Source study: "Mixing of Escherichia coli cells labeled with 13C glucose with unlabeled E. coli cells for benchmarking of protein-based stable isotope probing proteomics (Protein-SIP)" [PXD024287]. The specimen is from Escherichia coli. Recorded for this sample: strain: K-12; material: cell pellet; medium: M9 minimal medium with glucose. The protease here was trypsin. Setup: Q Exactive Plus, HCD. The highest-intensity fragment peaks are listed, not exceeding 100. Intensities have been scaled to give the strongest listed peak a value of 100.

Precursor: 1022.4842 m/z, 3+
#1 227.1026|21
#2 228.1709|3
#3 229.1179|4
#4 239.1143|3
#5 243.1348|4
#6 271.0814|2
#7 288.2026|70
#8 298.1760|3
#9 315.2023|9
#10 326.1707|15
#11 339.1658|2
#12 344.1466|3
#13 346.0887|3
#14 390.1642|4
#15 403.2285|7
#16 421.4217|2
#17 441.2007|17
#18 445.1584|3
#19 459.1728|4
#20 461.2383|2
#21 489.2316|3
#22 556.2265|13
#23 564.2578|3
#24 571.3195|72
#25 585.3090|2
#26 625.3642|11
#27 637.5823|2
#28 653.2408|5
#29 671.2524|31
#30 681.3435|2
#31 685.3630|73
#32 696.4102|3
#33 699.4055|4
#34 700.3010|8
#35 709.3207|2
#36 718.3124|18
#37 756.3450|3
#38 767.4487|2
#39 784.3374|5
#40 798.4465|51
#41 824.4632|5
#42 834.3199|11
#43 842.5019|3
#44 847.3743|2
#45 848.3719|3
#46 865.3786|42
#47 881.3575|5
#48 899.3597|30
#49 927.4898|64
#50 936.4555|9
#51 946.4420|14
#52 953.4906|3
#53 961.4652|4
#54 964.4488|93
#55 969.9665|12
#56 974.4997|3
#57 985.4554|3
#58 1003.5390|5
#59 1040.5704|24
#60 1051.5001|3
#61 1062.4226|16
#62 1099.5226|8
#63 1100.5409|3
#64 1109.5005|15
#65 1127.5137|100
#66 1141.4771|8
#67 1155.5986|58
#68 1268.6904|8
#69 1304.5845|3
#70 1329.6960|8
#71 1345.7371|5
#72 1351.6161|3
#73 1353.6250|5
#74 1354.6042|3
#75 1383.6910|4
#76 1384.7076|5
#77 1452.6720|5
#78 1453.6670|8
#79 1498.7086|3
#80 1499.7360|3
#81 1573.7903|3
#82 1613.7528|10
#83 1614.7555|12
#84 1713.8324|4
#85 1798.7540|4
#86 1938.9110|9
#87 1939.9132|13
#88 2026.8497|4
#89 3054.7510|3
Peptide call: HTSFSSAFVYPEVDDDIDIEINPADLR
Estimated confidence: 99%
Modified residues: none | Elemental formula: C136H201N33O48 | Calculated mass: 3064.4302 Da | Mass error: +0.2 ppm | Backbone bonds with an ion: 17 of 26 | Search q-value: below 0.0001 | Protein's organism: Escherichia coli | Residues whose order the peaks leave open: H1-T2, S3-A7, P11-E12, P23-A24, L26-R27
Fragment assignments: [(227.1026, "internal PE"), (229.1179, "internal EV"), (239.1143, "b2"), (243.1348, "internal IE"), (288.2026, "y2"), (326.1707, "internal PEV"), (344.1466, "internal EVD"), (346.0887, "internal DDD"), (390.1642, "internal YPE"), (403.2285, "y3"), (441.2007, "internal PEVD"), (445.1584, "internal VDDD"), (459.1728, "internal EVDD"), (489.2316, "internal VYPE"), (556.2265, "internal PEVDD"), (564.2578, "b10²⁺"), (571.3195, "y5"), (671.2524, "internal PEVDDD"), (685.3630, "y6"), (700.3010, "b7-H2O"), (718.3124, "b7"), (798.4465, "y7"), (847.3743, "b8-H2O"), (865.3786, "b8"), (927.4898, "y8"), (936.4555, "a9"), (946.4420, "b9-H2O"), (961.4652, "y17-NH3²⁺"), (964.4488, "b9"), (969.9665, "y17²⁺"), (1040.5704, "y9"), (1051.5001, "y18²⁺"), (1099.5226, "a10"), (1109.5005, "b10-H2O"), (1127.5137, "b10"), (1155.5986, "y10"), (1268.6904, "y11"), (1353.6250, "b12"), (1383.6910, "y12"), (1452.6720, "b13"), (1453.6670, "b13 iso1"), (1613.7528, "y14"), (1614.7555, "y14 iso1"), (1938.9110, "y17"), (1939.9132, "y17 iso1")]